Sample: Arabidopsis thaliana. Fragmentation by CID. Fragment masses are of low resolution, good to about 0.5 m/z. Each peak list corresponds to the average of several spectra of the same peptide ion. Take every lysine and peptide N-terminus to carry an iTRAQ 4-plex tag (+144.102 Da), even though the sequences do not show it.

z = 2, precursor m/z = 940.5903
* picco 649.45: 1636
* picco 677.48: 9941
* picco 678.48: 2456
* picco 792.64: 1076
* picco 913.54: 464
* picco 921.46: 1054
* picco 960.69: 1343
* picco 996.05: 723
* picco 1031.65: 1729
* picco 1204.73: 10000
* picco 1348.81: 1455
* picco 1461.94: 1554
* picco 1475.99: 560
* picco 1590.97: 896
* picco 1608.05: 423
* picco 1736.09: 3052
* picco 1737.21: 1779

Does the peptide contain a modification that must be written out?
No modifications to list.

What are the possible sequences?
FLKPSVAGFLLQK
Reliability: 0.99

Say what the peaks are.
[(792.64, "y_5"), (1475.99, "y_11"), (677.48, "b_3 +FLK"), (960.69, "b_6 +PSV"), (1031.65, "b_7 +A"), (1348.81, "b_10 +GFL"), (1461.94, "b_11 +L"), (649.45, "a_3"), (678.48, "b_3 iso1")]

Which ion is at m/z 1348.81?
Ion b_10 is the peak at m/z 1348.81: the first 10 residues (FLKPSVAGFL), charge 1+.

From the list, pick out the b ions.
b3, b6, b7, b10 and b11.

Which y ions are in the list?
y5 and y11.